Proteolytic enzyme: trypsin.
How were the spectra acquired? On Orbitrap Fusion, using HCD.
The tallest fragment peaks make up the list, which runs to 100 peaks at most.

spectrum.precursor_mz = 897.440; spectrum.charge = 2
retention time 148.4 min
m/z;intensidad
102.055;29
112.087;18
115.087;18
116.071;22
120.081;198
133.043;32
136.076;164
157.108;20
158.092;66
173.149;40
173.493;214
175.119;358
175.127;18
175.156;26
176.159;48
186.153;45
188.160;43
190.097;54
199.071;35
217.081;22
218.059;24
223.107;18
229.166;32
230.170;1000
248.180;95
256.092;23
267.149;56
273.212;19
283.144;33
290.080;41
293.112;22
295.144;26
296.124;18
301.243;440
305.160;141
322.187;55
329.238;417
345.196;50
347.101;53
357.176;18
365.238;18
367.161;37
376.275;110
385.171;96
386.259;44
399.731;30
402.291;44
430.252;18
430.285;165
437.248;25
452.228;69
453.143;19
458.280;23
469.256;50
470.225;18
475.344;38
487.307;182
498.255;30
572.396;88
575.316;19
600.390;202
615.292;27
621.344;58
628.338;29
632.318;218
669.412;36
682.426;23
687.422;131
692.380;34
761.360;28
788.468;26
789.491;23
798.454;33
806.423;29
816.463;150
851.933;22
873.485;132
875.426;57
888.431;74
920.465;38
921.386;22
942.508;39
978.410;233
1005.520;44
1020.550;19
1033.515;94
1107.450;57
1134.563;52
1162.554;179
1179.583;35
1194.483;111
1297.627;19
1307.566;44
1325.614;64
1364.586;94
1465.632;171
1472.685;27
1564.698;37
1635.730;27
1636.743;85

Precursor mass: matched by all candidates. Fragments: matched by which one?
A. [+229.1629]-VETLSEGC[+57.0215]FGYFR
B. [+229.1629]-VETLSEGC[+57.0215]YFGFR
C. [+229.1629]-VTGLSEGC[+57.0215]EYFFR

Option C, [+229.1629]-VTGLSEGC[+57.0215]EYFFR. b and y ions with a match: 6 for A, 6 for B and 23 for C.

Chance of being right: 0.99
Ions assigned: 102.06 E immonium, 112.09 R-NH3 immonium, 120.08 F immonium, 133.04 C(cam) immonium, 136.08 Y immonium, 157.11 y1-H2O, 158.09 y1-NH3, 175.12 y1, 199.07 int(SE-H2O), 217.08 int(SE), 218.06 int(GC[+57.0215]), 230.17 whole tag, 267.15 int(FF-CO), 290.08 int(C[+57.0215]E), 293.11 int(EY), 295.14 int(FF), 301.24 a1, 305.16 y2-NH3, 322.19 y2, 329.24 b1, 347.10 int(EGC[+57.0215]), 402.29 a2, 430.29 b2, 452.23 y3-NH3, 453.14 int(C[+57.0215]EY), 469.26 y3, 487.31 b3, 572.40 a4, 600.39 b4, 615.29 y4-NH3, 632.32 y4, 669.41 b5-H2O, 687.42 b5, 761.36 y5, 788.47 a6, 798.45 b6-H2O, 816.46 b6, 873.49 b7, 888.43 parent-H2O(2+), 921.39 y6, 978.41 y7, 1005.52 a8, 1033.52 b8, 1107.45 y8, 1134.56 a9, 1162.55 b9, 1194.48 y9, 1297.63 a10, 1307.57 y10, 1325.61 b10, 1364.59 y11, 1465.63 y12, 1472.69 b11